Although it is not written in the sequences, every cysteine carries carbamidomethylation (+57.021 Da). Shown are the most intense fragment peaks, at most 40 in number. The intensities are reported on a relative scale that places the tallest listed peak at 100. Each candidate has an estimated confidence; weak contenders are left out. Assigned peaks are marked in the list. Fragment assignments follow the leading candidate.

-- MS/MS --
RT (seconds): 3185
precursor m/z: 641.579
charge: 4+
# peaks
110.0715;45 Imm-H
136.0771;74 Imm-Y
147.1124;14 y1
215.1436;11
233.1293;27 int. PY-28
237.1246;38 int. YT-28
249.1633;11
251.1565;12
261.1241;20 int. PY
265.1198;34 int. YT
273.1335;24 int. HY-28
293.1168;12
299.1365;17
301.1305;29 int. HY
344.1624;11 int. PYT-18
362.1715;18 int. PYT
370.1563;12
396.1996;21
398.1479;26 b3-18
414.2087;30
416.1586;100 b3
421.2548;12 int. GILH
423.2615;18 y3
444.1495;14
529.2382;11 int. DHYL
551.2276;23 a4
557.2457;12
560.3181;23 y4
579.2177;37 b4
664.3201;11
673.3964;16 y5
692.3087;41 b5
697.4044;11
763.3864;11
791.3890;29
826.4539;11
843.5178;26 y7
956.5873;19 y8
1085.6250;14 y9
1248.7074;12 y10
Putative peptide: YDHYLVPYTYYELGILHYLK - confident, 99%
Calculated monoisotopic mass: 2562.2835 Da
Bonds covered: 11 of 19
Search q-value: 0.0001
From protein: Tetratricopeptide repeat domain 39B (LOC100357811, G1U0A8)
Residues: 547-566
Neutral mass: 2562.287 Da
Order not fixed by the main ion series: Y1-H3, V6-Y10, G14-I15, Y18-L19

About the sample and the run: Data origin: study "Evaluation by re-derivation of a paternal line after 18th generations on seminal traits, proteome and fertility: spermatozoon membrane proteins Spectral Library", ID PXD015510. The sample under study is from Oryctolagus cuniculus cuniculus. The study asks whether 18 generations of selection for daily growth in a paternal rabbit line changed seminal traits, seminal plasma and sperm proteome, and fertility, comparing two groups re-derived from vitrified embryos. This dataset is the spectral library for spermatozoon membrane proteins, built from a pool of all membrane samples. Sample details: strain: paternal line R; material: spermatozoa. Cleaved with trypsin. Instrument of acquisition: TripleTOF 5600.